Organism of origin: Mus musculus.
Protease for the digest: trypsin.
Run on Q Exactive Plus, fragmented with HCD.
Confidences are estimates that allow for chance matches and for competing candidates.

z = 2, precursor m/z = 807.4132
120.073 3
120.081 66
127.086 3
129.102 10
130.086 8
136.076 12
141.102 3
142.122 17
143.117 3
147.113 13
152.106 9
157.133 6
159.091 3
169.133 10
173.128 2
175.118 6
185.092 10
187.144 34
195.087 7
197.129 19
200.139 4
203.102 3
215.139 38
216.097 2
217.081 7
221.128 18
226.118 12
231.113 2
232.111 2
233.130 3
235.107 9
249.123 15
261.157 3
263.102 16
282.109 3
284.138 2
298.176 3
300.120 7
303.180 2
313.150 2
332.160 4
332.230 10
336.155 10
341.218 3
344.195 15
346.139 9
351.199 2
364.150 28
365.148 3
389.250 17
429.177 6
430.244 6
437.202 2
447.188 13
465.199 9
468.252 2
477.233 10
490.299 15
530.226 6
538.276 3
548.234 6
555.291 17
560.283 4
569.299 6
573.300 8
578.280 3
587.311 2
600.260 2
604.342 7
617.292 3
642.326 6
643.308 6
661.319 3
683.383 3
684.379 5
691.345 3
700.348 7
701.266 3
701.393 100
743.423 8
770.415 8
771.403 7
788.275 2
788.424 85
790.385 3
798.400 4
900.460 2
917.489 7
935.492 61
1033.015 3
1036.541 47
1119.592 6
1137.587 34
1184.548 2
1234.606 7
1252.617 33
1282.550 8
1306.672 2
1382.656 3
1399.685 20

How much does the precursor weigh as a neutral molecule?
Applying (m/z − 1.00728) × 2 yields 1612.812 Da.

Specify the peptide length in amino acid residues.
The peptide has 14 residues.

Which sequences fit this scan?
LTFDTTFSPNTGK(cam)K (prob. 0.90)

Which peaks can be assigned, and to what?
120.081 F immonium
129.102 y1-H2O
130.086 y1-NH3
147.113 y1
185.092 internal SP
187.144 a2
197.129 b2-H2O
203.102 internal TT
215.139 b2
216.097 internal NT
217.081 internal DT
221.128 internal TF-CO
231.113 internal TF-H2O
235.107 internal FS
249.123 internal TF
263.102 internal FD
313.150 internal PNT
332.160 internal FSP
332.230 y2
336.155 internal TFS
344.195 b3-H2O
346.139 internal TFD-H2O
364.150 internal TFD
389.250 y3
437.202 internal TTFS
465.199 internal TFDT
468.252 y8++
477.233 b4
490.299 y4
555.291 internal PNTGK(cam)
569.299 y10++
578.280 b5
587.311 y5-NH3
604.342 y5
661.319 b6-H2O
683.383 y6-H2O
691.345 y12-H2O++
700.348 y12++
701.393 y6
770.415 y7-H2O
771.403 y7-NH3
788.424 y7
798.400 precursor-H2O++
917.489 y8-H2O
935.492 y8
1036.541 y9
1137.587 y10
1234.606 y11-H2O
1252.617 y11
1382.656 y12-NH3
1399.685 y12

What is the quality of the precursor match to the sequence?
With a calculated m/z of 807.4121, the error comes to +1.3 ppm.

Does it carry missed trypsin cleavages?
None were missed.

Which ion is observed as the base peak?
Ion: y6. m/z: 701.393. Corresponds to the last 6 residues (PNTGKK), charge 1+.

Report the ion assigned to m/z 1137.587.
The ion at m/z 1137.587 is y10, corresponding to the last 10 residues (TTFSPNTGKK), charge 1+.